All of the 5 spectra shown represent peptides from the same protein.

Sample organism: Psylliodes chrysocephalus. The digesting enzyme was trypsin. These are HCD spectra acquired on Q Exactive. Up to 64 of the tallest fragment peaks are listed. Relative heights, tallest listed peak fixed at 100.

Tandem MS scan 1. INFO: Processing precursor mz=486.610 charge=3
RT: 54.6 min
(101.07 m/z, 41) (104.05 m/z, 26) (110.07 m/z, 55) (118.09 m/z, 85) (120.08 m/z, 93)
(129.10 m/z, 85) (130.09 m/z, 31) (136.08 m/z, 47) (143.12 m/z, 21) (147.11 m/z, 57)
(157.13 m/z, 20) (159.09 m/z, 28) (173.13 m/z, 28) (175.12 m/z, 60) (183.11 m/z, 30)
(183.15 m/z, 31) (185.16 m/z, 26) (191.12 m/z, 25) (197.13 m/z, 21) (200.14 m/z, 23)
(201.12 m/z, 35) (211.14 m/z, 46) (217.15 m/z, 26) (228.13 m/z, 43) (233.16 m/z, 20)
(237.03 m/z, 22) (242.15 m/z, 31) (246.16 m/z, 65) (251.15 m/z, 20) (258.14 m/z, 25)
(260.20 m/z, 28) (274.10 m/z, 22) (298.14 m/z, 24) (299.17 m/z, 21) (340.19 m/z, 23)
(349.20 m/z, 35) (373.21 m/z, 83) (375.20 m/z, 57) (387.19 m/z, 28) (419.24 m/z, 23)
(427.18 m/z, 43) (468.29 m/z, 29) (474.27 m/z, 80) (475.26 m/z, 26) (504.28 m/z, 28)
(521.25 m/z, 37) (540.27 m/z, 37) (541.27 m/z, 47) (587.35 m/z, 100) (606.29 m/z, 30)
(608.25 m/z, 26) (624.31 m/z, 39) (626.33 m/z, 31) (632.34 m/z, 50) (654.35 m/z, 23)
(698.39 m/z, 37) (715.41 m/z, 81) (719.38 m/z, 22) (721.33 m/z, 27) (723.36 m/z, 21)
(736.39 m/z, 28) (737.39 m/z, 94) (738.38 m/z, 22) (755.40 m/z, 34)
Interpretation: QVAIMTVQLVEAR
Match confidence: confident, 99%
Annotation: [(175.12, "y1"), (246.16, "y2"), (375.20, "y3"), (474.27, "y4"), (587.35, "y5"), (715.41, "y6"), (228.13, "b2"), (299.17, "b3"), (698.39, "y6-NH3"), (349.20, "y6-H2O++"), (626.33, "b6-H2O"), (101.07, "a1"), (200.14, "a2"), (104.05, "imm. M")]

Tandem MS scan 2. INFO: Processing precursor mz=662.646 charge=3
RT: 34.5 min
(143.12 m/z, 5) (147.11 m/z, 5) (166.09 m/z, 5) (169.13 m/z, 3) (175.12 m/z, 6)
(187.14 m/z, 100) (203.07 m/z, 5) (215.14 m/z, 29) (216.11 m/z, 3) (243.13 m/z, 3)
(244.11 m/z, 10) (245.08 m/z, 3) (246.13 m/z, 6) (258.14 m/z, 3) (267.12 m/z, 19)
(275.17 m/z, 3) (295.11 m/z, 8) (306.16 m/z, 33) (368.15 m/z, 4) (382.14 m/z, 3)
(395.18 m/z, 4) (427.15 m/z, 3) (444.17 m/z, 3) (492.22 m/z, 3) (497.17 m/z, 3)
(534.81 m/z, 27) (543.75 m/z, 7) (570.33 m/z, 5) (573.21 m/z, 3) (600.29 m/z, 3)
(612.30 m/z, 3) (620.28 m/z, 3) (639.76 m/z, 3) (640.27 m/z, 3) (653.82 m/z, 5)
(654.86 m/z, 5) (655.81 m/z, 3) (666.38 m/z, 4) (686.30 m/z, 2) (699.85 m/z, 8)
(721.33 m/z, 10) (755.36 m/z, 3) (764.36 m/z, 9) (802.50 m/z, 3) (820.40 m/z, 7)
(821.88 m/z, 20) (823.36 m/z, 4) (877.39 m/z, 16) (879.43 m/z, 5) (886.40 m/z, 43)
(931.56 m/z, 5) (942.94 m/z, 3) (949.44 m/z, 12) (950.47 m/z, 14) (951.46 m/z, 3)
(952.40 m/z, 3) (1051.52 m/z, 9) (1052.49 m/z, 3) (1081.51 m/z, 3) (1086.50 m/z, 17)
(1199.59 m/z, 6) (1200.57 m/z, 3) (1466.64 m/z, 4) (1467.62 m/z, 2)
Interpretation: TLEDEAQLHEVTQADMR
Match confidence: confident, 99%
Annotation: [(175.12, "y1"), (306.16, "y2"), (492.22, "y4"), (620.28, "y5"), (721.33, "y6"), (820.40, "y7"), (949.44, "y8"), (1086.50, "y9"), (543.75, "y9++"), (1199.59, "y10"), (600.29, "y10++"), (699.85, "y12++"), (764.36, "y13++"), (821.88, "y14++"), (886.40, "y15++"), (942.94, "y16++"), (215.14, "b2"), (655.81, "y11-NH3++"), (755.36, "y13-H2O++"), (877.39, "y15-H2O++"), (187.14, "a2"), (243.13, "LE internal"), (245.08, "ED internal"), (444.17, "DEAQ internal")]

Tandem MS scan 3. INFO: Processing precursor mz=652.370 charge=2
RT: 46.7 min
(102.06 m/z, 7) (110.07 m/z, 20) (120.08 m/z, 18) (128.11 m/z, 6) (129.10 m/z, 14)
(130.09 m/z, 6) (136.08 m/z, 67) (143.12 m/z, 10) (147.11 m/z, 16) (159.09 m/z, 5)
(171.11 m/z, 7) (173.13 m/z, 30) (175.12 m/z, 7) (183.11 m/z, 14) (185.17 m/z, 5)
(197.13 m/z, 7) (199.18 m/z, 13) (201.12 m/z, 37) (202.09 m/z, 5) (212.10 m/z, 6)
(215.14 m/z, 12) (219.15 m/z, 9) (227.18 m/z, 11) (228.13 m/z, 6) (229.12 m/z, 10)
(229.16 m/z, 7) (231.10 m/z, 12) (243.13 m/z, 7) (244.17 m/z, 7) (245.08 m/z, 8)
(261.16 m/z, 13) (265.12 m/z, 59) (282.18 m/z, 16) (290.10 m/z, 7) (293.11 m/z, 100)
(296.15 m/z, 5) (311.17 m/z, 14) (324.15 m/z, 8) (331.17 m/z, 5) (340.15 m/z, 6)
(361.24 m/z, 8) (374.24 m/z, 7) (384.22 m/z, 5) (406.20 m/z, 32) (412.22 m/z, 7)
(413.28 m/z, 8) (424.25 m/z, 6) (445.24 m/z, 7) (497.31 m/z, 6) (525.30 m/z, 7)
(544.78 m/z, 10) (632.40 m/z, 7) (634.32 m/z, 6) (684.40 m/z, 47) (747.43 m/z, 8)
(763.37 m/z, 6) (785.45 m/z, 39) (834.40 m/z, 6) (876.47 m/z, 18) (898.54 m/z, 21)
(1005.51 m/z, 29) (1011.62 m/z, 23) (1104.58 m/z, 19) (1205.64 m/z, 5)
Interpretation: YELLTPNVINK
Match confidence: confident, 99%
Annotation: [(147.11, "y1"), (261.16, "y2"), (374.24, "y3"), (684.40, "y6"), (785.45, "y7"), (898.54, "y8"), (1011.62, "y9"), (293.11, "b2"), (406.20, "b3"), (129.10, "y1-H2O"), (130.09, "y1-NH3"), (384.22, "y7-H2O++"), (497.31, "y9-H2O++"), (265.12, "a2"), (197.13, "LT-H2O internal"), (199.18, "LL-CO internal"), (212.10, "PN internal"), (215.14, "LT internal"), (227.18, "LL internal"), (228.13, "IN internal"), (243.13, "EL internal"), (311.17, "PNV internal"), (412.22, "TPNV internal"), (424.25, "PNVI internal"), (102.06, "imm. E"), (136.08, "imm. Y")]
Probably mixed in: VTVEEDGTITIK (2+, m/z 652.85): b2 201.12, y3 361.24, y6 632.40, y7 747.43, y8 876.47, y9 1005.51, y10 1104.58

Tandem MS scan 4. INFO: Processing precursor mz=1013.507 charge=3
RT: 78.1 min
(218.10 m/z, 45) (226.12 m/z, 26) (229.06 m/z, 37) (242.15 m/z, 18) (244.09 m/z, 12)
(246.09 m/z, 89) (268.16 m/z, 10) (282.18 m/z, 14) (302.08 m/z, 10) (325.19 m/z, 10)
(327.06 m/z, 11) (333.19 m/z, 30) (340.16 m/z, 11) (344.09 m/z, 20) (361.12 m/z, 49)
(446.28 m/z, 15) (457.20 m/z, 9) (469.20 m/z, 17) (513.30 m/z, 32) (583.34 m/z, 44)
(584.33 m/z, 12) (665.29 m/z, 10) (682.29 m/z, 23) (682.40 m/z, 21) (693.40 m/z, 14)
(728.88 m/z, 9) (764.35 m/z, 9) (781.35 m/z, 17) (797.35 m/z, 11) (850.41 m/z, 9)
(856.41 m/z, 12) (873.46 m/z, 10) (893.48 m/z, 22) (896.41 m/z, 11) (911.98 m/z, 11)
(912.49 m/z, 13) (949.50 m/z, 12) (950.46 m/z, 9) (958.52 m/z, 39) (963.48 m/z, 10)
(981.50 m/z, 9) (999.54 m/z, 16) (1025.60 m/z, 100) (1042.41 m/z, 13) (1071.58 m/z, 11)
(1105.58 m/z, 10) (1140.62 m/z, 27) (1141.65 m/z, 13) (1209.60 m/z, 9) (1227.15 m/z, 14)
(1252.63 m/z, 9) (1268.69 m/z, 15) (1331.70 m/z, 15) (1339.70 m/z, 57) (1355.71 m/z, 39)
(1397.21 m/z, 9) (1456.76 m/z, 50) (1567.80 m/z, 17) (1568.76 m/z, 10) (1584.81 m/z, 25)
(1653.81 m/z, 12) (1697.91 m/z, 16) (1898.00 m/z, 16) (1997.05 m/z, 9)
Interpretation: NMDPQNENVVSLLQTSQDPFVVHIWK
Match confidence: confident, 99%
Annotation: [(333.19, "y2"), (446.28, "y3"), (583.34, "y4"), (682.40, "y5"), (1025.60, "y8"), (513.30, "y8++"), (1140.62, "y9"), (1268.69, "y10"), (1355.71, "y11"), (1456.76, "y12"), (728.88, "y12++"), (1584.81, "y13"), (1697.91, "y14"), (1898.00, "y16"), (949.50, "y16++"), (1997.05, "y17"), (1105.58, "y19++"), (1227.15, "y21++"), (1339.70, "y23++"), (1397.21, "y24++"), (246.09, "b2"), (361.12, "b3"), (1042.41, "b9"), (1567.80, "y13-NH3"), (229.06, "b2-NH3"), (344.09, "b3-NH3"), (218.10, "a2"), (226.12, "PQ internal"), (242.15, "LQ internal"), (244.09, "NE internal"), (340.16, "PQN internal"), (457.20, "NENV internal"), (469.20, "PQNE internal")]

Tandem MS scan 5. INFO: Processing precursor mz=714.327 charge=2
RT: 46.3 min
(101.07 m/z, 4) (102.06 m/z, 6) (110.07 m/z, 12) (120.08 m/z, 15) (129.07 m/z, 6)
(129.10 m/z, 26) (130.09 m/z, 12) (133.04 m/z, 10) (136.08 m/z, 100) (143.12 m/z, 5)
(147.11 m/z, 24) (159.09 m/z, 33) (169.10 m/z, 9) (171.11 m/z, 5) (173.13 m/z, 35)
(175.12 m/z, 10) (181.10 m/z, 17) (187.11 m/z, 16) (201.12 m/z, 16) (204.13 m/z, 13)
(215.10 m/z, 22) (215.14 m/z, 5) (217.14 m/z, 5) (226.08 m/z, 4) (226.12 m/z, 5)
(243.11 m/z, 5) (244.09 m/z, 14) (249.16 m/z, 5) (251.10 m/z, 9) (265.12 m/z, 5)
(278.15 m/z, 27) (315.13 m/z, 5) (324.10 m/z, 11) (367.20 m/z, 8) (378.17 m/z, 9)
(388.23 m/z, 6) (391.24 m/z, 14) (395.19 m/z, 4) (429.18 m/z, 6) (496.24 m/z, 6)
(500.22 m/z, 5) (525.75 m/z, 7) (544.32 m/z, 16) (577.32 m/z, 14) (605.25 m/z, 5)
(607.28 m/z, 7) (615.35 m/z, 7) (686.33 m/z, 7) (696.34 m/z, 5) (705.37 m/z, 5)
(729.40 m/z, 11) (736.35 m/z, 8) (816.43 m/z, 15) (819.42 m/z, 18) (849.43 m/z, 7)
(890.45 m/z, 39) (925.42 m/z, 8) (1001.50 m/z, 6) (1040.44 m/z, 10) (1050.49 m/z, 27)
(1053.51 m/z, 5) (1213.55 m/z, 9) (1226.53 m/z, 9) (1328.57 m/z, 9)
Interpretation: VDYC[+57.0215]ANQWLMK
Match confidence: confident, 99%
Annotation: [(147.11, "y1"), (278.15, "y2"), (391.24, "y3"), (577.32, "y4"), (705.37, "y5"), (819.42, "y6"), (890.45, "y7"), (1050.49, "y8"), (525.75, "y8++"), (1213.55, "y9"), (607.28, "y9++"), (1328.57, "y10"), (215.10, "b2"), (378.17, "b3"), (129.10, "y1-H2O"), (130.09, "y1-NH3"), (187.11, "a2"), (243.11, "NQ internal"), (324.10, "YC[+57.0215] internal"), (101.07, "imm. Q"), (133.04, "imm. C(cam)"), (136.08, "imm. Y"), (159.09, "imm. W")]

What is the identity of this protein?
Myosin heavy chain, non-muscle (PSYICH_LOCUS2261, A0A9P0CKH4).